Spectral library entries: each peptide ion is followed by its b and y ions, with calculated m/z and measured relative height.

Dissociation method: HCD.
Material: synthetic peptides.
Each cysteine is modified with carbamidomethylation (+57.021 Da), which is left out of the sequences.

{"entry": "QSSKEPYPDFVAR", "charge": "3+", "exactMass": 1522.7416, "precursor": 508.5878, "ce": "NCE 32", "masses": [175.119, 216.098, 246.156, 329.164, 345.224, 352.690, 431.225, 459.222, 492.293, 560.267, 607.320, 657.320, 704.373, 820.384, 867.436, 964.489, 1093.531], "heights": [90, 20, 50, 10, 80, 360, 20, 20, 430, 20, 360, 20, 999, 20, 40, 120, 20], "ion": ["y1", "b2", "y2", "b6++", "y3", "y6++", "b4", "b8++", "y4", "b5", "y5", "b6", "y6", "b7", "y7", "y8", "y9"]}

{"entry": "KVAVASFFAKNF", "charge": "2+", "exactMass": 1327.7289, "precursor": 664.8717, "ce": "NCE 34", "masses": [166.086, 228.171, 280.129, 299.208, 387.203, 398.276, 408.224, 425.745, 479.261, 525.311, 556.345, 582.332, 626.330, 703.414, 773.398, 850.482, 860.430, 921.519, 931.467, 1030.536, 1049.614, 1101.573, 1200.641], "heights": [916, 500, 832, 416, 250, 416, 999, 83, 500, 83, 167, 250, 250, 416, 167, 500, 250, 583, 250, 167, 167, 416, 167], "ion": ["y1", "b2", "y2", "b3", "y6++", "b4", "y3", "b8++", "y4", "b10++", "b6", "b11++", "y5", "b7", "y6", "b8", "y7", "b9", "y8", "y9", "b10", "y10", "y11"]}

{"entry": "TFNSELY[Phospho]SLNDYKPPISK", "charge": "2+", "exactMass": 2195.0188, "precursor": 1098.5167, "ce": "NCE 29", "masses": [234.145, 249.123, 363.166, 444.282, 450.198, 541.334, 579.241, 669.429, 692.325, 809.400, 832.493, 873.921, 917.437, 935.355, 947.520, 974.459, 1022.387, 1061.563, 1135.471, 1174.647, 1249.514, 1261.679, 1364.541, 1504.708, 1527.604, 1617.792, 1655.699, 1962.888], "heights": [80, 60, 40, 80, 10, 999, 60, 160, 40, 30, 170, 10, 40, 60, 100, 90, 30, 140, 10, 80, 10, 190, 50, 140, 30, 100, 40, 20], "ion": ["y2", "b2", "b3", "y4", "b4", "y5", "b5", "y6", "b6", "y13++", "y7", "y14++", "y15++", "b7", "y8", "y16++", "b8", "y9", "b9", "y10", "b10", "y11", "b11", "y12", "b12", "y13", "b13", "b16"]}

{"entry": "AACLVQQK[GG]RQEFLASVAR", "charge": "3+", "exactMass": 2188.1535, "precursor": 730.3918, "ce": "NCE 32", "masses": [143.081, 175.119, 303.112, 416.196, 432.257, 503.294, 515.265, 588.828, 616.378, 709.897, 763.446, 771.382, 773.926, 837.955, 879.459, 887.490, 892.489, 944.032, 1020.547, 1024.047, 1059.565], "heights": [40, 90, 350, 80, 50, 100, 30, 170, 90, 180, 120, 30, 250, 979, 40, 999, 70, 569, 70, 340, 50], "ion": ["b2", "y1", "b3", "b4", "y4", "y5", "b5", "y10++", "y6", "y11++", "y7", "b7", "y12++", "y13++", "b14++", "y14++", "y8", "y15++", "y9", "y16++", "y17++"]}

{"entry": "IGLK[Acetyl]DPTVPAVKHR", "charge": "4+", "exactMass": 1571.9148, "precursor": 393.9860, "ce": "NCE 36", "masses": [171.113, 175.119, 204.131, 236.482, 270.174, 284.197, 305.693, 312.178, 354.219, 440.273, 454.302, 539.341, 569.329, 610.378, 707.431, 806.500, 907.547], "heights": [250, 350, 30, 30, 20, 120, 120, 250, 789, 330, 100, 400, 130, 509, 999, 70, 20], "ion": ["b2", "y1", "y5+++", "y6+++", "y4++", "b3", "y5++", "y2", "y6++", "y3", "b4", "y4", "b5", "y5", "y6", "y7", "y8"]}

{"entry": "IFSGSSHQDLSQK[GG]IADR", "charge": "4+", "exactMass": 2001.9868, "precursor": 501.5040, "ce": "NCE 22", "masses": [175.119, 261.160, 290.146, 348.192, 358.706, 361.183, 422.735, 466.251, 474.267, 504.590, 510.583, 522.793, 533.601, 552.608, 581.619, 630.642, 716.405, 828.408], "heights": [20, 140, 10, 10, 30, 80, 20, 20, 90, 10, 10, 30, 20, 60, 999, 410, 30, 20], "ion": ["y1", "b2", "y2", "b3", "y5++", "y3", "y6++", "y7++", "y4", "y12+++", "b13+++", "y8++", "y13+++", "y14+++", "y15+++", "y16+++", "y5", "y14++"]}